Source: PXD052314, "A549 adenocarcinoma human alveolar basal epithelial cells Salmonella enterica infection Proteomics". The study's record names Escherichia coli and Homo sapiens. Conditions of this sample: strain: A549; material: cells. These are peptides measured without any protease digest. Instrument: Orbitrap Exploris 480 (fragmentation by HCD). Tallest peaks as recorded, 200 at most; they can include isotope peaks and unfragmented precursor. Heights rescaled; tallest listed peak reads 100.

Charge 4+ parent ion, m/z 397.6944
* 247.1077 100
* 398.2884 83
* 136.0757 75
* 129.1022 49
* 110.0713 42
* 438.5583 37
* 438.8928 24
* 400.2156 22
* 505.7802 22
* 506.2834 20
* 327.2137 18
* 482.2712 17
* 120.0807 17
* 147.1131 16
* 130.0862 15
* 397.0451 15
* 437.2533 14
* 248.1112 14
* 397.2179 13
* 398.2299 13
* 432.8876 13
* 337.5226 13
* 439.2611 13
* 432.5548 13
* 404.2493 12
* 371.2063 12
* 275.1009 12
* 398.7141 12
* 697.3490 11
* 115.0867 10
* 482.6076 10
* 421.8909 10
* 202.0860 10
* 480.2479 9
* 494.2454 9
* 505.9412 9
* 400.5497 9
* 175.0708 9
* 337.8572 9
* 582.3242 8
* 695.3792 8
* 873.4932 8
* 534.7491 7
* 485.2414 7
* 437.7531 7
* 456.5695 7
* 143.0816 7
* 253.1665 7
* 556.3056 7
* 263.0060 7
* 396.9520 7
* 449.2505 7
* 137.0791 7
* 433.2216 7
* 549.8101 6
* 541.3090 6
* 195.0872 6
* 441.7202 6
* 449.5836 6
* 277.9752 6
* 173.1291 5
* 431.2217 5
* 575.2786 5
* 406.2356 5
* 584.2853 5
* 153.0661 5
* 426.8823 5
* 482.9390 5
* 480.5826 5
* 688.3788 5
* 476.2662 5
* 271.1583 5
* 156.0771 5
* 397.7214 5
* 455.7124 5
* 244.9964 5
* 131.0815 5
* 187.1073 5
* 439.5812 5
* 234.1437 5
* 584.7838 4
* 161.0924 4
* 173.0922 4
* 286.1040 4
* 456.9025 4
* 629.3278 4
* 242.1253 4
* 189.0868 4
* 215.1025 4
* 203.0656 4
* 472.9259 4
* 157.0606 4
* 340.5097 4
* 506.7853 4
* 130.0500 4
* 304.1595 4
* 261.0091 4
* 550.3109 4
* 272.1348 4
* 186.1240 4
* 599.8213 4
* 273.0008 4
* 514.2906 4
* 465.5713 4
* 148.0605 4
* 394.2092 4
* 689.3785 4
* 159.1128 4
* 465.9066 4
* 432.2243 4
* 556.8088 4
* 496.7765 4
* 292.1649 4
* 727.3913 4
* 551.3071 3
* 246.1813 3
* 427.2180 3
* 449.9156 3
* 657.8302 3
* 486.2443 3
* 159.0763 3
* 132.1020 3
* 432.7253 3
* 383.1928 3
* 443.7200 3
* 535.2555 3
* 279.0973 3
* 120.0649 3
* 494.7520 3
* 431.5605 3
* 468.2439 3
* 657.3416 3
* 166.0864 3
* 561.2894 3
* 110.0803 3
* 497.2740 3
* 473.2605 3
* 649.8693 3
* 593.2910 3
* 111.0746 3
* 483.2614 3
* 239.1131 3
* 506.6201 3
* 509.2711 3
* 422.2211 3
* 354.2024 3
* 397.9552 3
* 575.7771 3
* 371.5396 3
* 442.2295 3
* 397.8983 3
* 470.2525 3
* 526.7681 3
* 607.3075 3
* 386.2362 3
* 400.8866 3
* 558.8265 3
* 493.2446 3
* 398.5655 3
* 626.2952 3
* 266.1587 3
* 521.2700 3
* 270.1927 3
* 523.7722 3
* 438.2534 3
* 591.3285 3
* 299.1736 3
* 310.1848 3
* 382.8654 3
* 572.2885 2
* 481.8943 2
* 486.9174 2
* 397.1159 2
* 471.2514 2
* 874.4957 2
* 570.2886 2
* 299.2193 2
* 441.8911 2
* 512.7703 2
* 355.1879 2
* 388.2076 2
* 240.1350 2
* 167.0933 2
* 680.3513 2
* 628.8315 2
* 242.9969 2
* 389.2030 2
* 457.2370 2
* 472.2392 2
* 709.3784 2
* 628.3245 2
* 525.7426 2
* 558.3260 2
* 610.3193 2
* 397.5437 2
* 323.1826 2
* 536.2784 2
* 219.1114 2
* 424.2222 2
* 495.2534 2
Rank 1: [Gln->pyro-Glu]-QYDSTHGKFHGTVK
Est. probability: 0.99
Other candidates: nothing close
Mods: cyclisation to pyroglutamate on the N-terminus
Elemental formula: C71H102N20O22
Theoretical neutral mass: 1586.7478 Da
Precursor mass error: +0.5 ppm
Bonds covered: 10 of 13
Protein match: Glyceraldehyde-3-phosphate dehydrogenase (GAPDH, P04406)
Residues whose order the peaks leave open: Q1-Y2, G7-K8, G11-T12
Fragment assignments:
147.1131	y1+
246.1813	y2+
404.2493	y4+
541.3090	y5+
271.1583	y5++
688.3788	y6+
873.4932	y8+
437.2533	y8++
505.7802	y9++
337.5226	y9+++
556.3056	y10++
371.2063	y10+++
599.8213	y11++
400.2156	y11+++
438.5583	y12+++
275.1009	b2+
129.1022	y1-H2O+
130.0862	y1-NH3+
386.2362	y4-H2O+
496.7765	y9-H2O++
247.1077	a2+
131.0815	internal-GT-CO
159.0763	internal-GT
161.0924	internal-ST-CO
167.0933	internal-HG-CO
175.0708	internal-DS-CO
186.1240	internal-GK
189.0868	internal-ST
195.0872	internal-HG
203.0656	internal-DS
239.1131	internal-TH
279.0973	internal-YD
323.1826	internal-HGK
470.2525	internal-HGKF
110.0713	imm. H
120.0807	imm. F
136.0757	imm. Y
111.0746	imm. H isotope
137.0791	imm. Y isotope
248.1112	a2+ isotope
337.8572	y9+++ isotope
371.5396	y10+++ isotope
400.5497	y11+++ isotope
400.8866	y11+++ 2nd isotope
437.7531	y8++ isotope
438.2534	y8++ 2nd isotope
438.8928	y12+++ isotope
497.2740	y9-H2O++ isotope
506.2834	y9++ isotope
506.7853	y9++ 2nd isotope
556.8088	y10++ isotope
689.3785	y6+ isotope
874.4957	y8+ isotope